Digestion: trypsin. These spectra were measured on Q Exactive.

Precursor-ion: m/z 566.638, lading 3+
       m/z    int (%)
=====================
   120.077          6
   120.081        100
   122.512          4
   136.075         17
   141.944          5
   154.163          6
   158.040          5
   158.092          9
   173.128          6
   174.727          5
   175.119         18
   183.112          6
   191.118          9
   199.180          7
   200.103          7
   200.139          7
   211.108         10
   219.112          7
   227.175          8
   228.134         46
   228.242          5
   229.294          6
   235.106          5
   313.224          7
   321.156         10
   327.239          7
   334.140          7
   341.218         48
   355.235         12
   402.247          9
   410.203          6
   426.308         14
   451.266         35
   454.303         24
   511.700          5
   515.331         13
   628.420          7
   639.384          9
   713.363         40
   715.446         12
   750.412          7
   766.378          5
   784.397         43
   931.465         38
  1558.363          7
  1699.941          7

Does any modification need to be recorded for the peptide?
None to report.

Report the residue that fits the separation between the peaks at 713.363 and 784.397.
The distance between the peaks is 71.034, which fits the residue mass of alanine (A), 71.037.

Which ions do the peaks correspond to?
imm F at 120.08; imm Y at 136.08; y1-NH3 at 158.09; y1 at 175.12; internal FA-CO at 191.12; internal LL-CO at 199.18; internal AQ at 200.10; a2 at 200.14; b2-NH3 at 211.11; internal FA at 219.11; internal LL at 227.18; b2 at 228.13; a3 at 313.22; y2-NH3 at 321.16; internal AFD at 334.14; b3 at 341.22; a4 at 426.31; y3 at 451.27; b4 at 454.30; b6 at 639.38; y5 at 713.36; b7-NH3 at 750.41; y6 at 784.40; y7 at 931.47

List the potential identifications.
  LNLLNAQFAFDLYR, probability 99%